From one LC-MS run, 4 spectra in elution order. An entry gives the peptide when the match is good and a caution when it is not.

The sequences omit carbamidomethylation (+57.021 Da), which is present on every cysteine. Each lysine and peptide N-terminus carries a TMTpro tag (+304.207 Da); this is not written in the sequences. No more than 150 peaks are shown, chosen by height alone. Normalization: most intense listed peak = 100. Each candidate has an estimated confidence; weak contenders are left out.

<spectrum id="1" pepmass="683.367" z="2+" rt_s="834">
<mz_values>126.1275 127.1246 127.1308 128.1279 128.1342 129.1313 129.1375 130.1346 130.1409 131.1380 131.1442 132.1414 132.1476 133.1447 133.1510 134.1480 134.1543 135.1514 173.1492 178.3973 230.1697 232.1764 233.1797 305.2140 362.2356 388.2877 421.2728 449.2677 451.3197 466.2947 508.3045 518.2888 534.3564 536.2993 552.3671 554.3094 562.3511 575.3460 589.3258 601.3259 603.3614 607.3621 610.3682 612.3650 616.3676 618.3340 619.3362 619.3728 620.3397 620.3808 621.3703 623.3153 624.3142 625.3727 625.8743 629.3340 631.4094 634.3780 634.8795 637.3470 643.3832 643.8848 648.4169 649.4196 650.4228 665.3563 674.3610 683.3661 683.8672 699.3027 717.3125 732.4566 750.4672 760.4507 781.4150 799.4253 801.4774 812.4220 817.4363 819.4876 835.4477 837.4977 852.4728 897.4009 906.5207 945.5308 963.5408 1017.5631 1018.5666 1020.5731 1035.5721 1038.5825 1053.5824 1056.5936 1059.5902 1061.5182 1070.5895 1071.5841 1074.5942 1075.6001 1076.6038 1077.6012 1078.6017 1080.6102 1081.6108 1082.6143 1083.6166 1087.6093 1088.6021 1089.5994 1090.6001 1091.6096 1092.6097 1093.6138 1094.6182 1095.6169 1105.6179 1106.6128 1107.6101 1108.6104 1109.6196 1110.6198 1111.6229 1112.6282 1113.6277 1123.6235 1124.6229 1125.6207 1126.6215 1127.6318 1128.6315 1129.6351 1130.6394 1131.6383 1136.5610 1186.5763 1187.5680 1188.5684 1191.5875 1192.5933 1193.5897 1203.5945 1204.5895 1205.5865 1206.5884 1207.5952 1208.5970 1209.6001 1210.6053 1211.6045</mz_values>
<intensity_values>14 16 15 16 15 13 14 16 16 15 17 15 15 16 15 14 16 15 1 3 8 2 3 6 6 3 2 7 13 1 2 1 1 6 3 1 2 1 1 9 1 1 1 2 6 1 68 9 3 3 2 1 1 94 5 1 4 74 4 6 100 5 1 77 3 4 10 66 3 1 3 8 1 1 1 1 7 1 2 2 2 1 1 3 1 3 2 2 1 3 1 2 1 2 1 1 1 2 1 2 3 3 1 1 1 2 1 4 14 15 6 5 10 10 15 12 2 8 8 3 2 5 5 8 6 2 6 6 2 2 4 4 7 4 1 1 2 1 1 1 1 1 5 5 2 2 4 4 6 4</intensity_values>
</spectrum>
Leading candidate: GSST(+79.97)PTK (strong)
Peak annotations:
ion	m/z
reporter ion	126.1275
reporter ion	127.1246
reporter ion	127.1308
reporter ion	128.1279
reporter ion	128.1342
reporter ion	129.1313
reporter ion	129.1375
reporter ion	130.1346
reporter ion	130.1409
reporter ion	131.1380
reporter ion	131.1442
reporter ion	132.1414
reporter ion	132.1476
reporter ion	133.1447
reporter ion	133.1510
reporter ion	134.1480
reporter ion	134.1543
reporter ion	135.1514
intact tag	305.2140
b1	362.2356
a2	421.2728
b2	449.2677
y1	451.3197
a3	508.3045
b3-H2O	518.2888
y2-H2O	534.3564
b3	536.2993
y2	552.3671
b4-H3PO4	619.3362
b4-H3PO4 iso1	620.3397
y3-H2O	631.4094
precursor-H3PO4++	634.3780
precursor-H3PO4++ iso1	634.8795
y3	649.4196
y3 iso1	650.4228
precursor-H2O++	674.3610
precursor++	683.3661
precursor++ iso1	683.8672
b4-H2O	699.3027
b4	717.3125
y4-H3PO4	732.4566
y4-H2O	812.4220
b6-H3PO4	817.4363
y5-H3PO4	819.4876
b6-H2O	897.4009
y6-H3PO4	906.5207

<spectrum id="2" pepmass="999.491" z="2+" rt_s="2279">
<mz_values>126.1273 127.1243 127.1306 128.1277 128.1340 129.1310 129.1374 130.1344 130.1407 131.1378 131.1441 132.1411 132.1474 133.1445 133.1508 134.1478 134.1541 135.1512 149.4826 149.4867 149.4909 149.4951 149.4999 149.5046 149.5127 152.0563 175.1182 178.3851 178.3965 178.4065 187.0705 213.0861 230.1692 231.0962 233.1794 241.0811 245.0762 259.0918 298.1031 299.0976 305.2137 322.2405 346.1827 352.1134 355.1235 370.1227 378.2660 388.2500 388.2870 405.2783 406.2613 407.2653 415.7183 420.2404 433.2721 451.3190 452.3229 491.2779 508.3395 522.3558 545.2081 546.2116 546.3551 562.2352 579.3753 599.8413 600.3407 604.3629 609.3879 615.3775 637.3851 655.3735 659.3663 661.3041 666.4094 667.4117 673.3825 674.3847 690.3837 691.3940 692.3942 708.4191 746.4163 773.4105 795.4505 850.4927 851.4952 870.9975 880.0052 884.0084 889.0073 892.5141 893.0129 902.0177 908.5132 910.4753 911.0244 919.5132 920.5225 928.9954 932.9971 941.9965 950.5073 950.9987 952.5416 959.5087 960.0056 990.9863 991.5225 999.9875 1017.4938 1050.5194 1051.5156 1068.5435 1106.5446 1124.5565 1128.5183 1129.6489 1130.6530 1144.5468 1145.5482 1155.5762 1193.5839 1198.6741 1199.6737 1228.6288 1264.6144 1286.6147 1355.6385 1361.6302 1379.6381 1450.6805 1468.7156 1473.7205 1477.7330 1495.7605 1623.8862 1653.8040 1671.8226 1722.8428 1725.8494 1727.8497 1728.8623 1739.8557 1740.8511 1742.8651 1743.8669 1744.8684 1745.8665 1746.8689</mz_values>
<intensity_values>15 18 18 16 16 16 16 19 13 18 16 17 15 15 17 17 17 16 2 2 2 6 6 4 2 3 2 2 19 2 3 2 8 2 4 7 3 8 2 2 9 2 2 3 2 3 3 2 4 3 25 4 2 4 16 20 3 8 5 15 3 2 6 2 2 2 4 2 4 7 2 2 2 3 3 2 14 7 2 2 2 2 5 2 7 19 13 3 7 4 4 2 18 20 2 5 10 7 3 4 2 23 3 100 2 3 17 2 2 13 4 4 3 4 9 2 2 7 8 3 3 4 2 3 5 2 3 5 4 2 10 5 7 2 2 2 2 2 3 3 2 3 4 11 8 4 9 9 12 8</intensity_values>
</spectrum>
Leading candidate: TPTS(+79.97)PLS(+79.97)PSSQK (strong)
Peak annotations:
ion	m/z
reporter ion	126.1273
reporter ion	127.1243
reporter ion	127.1306
reporter ion	128.1277
reporter ion	128.1340
reporter ion	129.1310
reporter ion	129.1374
reporter ion	130.1344
reporter ion	130.1407
reporter ion	131.1378
reporter ion	131.1441
reporter ion	132.1411
reporter ion	132.1474
reporter ion	133.1445
reporter ion	133.1508
reporter ion	134.1478
reporter ion	134.1541
reporter ion	135.1512
intact tag	305.2137
a1	378.2660
b1	406.2613
b1 iso1	407.2653
y1	451.3190
y1 iso1	452.3229
y2	579.3753
b3	604.3629
y3	666.4094
y3 iso1	667.4117
b4-H3PO4	673.3825
b4-H3PO4 iso1	674.3847
y5	850.4927
y5 iso1	851.4952
y6-H3PO4	919.5132
y6-H3PO4 iso1	920.5225
precursor-H3PO4++	950.5073
precursor-NH3++	990.9863
y6	1017.4938
b7-H3PO4	1050.5194
b7-H3PO4 iso1	1051.5156
y8-H3PO4	1129.6489
y8-H3PO4 iso1	1130.6530

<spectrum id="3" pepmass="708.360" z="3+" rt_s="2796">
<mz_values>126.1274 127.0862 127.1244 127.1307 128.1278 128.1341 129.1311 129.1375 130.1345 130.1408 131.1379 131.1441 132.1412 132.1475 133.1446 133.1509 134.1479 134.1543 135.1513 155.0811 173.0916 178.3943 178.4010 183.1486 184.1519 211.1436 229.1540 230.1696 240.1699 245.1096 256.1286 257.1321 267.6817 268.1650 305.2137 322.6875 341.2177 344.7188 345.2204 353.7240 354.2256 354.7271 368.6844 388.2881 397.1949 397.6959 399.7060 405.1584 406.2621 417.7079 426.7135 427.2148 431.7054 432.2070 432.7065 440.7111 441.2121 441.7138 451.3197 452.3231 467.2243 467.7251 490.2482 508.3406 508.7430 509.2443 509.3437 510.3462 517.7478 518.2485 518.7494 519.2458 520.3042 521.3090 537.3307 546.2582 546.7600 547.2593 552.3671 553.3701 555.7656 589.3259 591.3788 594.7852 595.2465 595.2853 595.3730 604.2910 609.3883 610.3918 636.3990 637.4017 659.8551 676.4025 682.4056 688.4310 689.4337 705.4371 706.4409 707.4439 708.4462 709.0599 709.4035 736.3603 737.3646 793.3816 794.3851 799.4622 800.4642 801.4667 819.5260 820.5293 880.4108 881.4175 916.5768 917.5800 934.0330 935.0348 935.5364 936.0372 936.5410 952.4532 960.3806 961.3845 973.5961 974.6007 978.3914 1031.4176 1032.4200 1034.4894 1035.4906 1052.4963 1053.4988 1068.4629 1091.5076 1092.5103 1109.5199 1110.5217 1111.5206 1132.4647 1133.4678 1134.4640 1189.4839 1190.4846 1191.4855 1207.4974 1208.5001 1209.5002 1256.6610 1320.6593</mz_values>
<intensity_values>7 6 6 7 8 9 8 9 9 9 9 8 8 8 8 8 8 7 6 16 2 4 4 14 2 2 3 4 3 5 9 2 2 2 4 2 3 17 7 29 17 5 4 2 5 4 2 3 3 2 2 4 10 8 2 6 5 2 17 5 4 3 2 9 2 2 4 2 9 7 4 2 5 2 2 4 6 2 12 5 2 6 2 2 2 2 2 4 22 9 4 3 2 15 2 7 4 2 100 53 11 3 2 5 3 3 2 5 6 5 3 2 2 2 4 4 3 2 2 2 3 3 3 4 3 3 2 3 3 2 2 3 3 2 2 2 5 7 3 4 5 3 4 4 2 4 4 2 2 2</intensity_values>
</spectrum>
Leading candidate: TNS(+79.97)M(+15.99)GSATGPLPGTK (very strong)
Peak annotations:
ion	m/z
reporter ion	126.1274
GP-CO internal	127.0862
reporter ion	127.1244
reporter ion	127.1307
reporter ion	128.1278
reporter ion	128.1341
reporter ion	129.1311
reporter ion	129.1375
reporter ion	130.1345
reporter ion	130.1408
reporter ion	131.1379
reporter ion	131.1441
reporter ion	132.1412
reporter ion	132.1475
reporter ion	133.1446
reporter ion	133.1509
reporter ion	134.1479
reporter ion	134.1543
reporter ion	135.1513
GP internal	155.0811
AT internal	173.0916
PL-CO internal	183.1486
PL-CO internal iso1	184.1519
PL internal	211.1436
TGP internal	256.1286
TGP internal iso1	257.1321
y2-H2O++	267.6817
GPL internal	268.1650
intact tag	305.2137
y4-H2O++	344.7188
y4-H2O++ iso1	345.2204
y4++	353.7240
y4++ iso1	354.2256
y4++ iso2	354.7271
b1	406.2621
y1	451.3197
y1 iso1	452.3231
b2	520.3042
b2 iso1	521.3090
y2	552.3671
y2 iso1	553.3701
b3-H3PO4	589.3259
y3-H2O	591.3788
y3	609.3883
y3 iso1	610.3918
y4-H2O	688.4310
y4-H2O iso1	689.4337
y4	706.4409
y4 iso1	707.4439
y4 iso2	708.4462
b4-H3PO4	736.3603
b4-H3PO4 iso1	737.3646
b5-H3PO4	793.3816
b5-H3PO4 iso1	794.3851
y5	819.5260
y5 iso1	820.5293
b6-H3PO4	880.4108
b6-H3PO4 iso1	881.4175
y6	916.5768
y6 iso1	917.5800
b6-H2O	960.3806
y7	973.5961
b6	978.3914
b7-H2O	1031.4176
b7-H2O iso1	1032.4200
b8-H3PO4	1052.4963
b8-H3PO4 iso1	1053.4988
b9-H3PO4	1109.5199
b8-H2O	1132.4647
b8-H2O iso1	1133.4678
b8-H2O iso2	1134.4640
b9-H2O	1189.4839
b9-H2O iso1	1190.4846
b9-H2O iso2	1191.4855
b9	1207.4974
b9 iso1	1208.5001
b9 iso2	1209.5002

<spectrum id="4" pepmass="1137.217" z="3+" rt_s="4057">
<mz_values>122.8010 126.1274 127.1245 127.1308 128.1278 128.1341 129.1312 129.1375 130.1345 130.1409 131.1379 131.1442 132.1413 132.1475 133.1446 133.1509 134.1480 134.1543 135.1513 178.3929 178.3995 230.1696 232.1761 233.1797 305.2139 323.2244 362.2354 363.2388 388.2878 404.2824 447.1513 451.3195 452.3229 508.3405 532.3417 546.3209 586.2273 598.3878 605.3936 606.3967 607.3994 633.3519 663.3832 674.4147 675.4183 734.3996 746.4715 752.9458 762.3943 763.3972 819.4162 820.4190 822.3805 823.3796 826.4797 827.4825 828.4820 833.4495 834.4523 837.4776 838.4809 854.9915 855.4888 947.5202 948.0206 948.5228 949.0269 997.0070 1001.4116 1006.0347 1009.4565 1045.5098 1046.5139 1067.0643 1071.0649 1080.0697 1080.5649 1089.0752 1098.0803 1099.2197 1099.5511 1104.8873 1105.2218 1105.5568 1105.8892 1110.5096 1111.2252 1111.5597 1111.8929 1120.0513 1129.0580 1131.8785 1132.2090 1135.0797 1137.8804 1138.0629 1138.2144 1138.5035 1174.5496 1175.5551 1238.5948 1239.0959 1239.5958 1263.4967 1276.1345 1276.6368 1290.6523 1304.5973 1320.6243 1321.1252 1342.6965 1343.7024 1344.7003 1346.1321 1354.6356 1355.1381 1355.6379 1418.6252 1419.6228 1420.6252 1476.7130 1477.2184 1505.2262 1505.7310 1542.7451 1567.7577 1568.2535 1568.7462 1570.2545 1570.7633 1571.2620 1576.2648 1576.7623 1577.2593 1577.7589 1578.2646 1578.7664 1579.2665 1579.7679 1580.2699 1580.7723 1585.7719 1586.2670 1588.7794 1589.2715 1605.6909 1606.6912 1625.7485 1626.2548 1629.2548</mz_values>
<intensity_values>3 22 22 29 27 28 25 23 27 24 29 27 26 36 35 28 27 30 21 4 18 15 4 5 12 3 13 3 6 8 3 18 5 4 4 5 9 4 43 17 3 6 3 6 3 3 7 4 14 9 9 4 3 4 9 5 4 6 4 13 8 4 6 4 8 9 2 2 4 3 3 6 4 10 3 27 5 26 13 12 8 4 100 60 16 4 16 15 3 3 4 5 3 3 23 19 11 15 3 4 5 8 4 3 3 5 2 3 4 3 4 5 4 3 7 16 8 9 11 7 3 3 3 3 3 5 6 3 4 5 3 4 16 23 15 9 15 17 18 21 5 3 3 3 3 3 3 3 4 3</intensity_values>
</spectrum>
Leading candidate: GPSSEGPEEEDGEGFSFKYS(+79.97)PGK (moderate) or GPSSEGPEEEDGEGFS(+79.97)FKYSPGK (very weak)
Same sequence; the site is what is uncertain.
Peak annotations (top candidate):
ion	m/z
reporter ion	126.1274
reporter ion	127.1245
reporter ion	127.1308
reporter ion	128.1278
reporter ion	128.1341
reporter ion	129.1312
reporter ion	129.1375
reporter ion	130.1345
reporter ion	130.1409
reporter ion	131.1379
reporter ion	131.1442
reporter ion	132.1413
reporter ion	132.1475
reporter ion	133.1446
reporter ion	133.1509
reporter ion	134.1480
reporter ion	134.1543
reporter ion	135.1513
intact tag	305.2139
b1	362.2354
b1 iso1	363.2388
y1	451.3195
y1 iso1	452.3229
y2	508.3405
b3	546.3209
y3	605.3936
y3 iso1	606.3967
y3 iso2	607.3994
b4	633.3519
y4-H3PO4	674.4147
y4-H3PO4 iso1	675.4183
a5	734.3996
b5	762.3943
b5 iso1	763.3972
b6	819.4162
b6 iso1	820.4190
y5-H3PO4	837.4776
y5-H3PO4 iso1	838.4809
y12-H3PO4++	947.5202
b8	1045.5098
b8 iso1	1046.5139
b9	1174.5496
b9 iso1	1175.5551
b11	1418.6252
b11 iso1	1419.6228
b11 iso2	1420.6252

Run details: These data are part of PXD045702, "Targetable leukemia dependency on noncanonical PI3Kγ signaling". Organism(s): Homo sapiens. Sample conditions: extract: phosphopeptide enrichment (Fe-NTA). The digestion used trypsin. Peptides were fragmented with HCD and the spectra were recorded on Orbitrap Fusion Lumos.